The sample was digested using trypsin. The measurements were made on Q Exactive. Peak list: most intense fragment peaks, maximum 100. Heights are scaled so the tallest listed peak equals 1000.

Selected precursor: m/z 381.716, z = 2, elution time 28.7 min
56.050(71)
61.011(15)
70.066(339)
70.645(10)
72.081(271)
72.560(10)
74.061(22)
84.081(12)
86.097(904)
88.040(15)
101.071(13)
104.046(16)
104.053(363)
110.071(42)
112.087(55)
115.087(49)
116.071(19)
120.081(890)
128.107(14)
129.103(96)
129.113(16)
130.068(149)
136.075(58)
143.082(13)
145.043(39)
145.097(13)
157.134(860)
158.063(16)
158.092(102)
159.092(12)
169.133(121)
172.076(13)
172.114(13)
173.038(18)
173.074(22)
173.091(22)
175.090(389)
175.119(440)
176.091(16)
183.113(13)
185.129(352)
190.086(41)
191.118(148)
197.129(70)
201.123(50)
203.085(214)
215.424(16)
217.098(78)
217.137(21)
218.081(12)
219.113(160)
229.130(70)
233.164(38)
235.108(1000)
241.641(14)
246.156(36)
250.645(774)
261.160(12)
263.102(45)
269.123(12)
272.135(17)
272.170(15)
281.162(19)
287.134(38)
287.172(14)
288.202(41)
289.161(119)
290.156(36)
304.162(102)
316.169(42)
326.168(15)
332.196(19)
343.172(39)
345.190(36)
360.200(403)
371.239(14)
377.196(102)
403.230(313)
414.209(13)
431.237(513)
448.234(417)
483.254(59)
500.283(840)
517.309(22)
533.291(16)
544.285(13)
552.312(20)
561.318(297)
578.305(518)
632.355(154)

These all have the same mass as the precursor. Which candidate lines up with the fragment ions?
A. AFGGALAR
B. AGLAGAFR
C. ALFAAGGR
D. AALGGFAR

Chosen: C (ALFAAGGR).

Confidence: 0.99
Peak identities: immonium L/I = 86.097, immonium R-NH3 = 112.087, AA-CO internal = 115.087, immonium F = 120.081, immonium R = 129.113, AA internal = 143.082, a2 = 157.134, y1-NH3 = 158.092, y1 = 175.119, b2 = 185.129, FA-CO internal = 191.118, FA internal = 219.113, LF-CO internal = 233.164, LF internal = 261.160, y3-NH3 = 272.135, y3 = 289.161, b3 = 332.196, y4-NH3 = 343.172, y4 = 360.200, b4 = 403.230, y5-NH3 = 414.209, y5 = 431.237, y6 = 578.305
Further peaks fit a co-eluting peptide: MAIAMAR, charge 2, m/z 382.20; its peaks: b2 = 203.085, y2 = 246.156, b3 = 316.169, y3 = 377.196, y4 = 448.234, y5 = 561.318, y6 = 632.355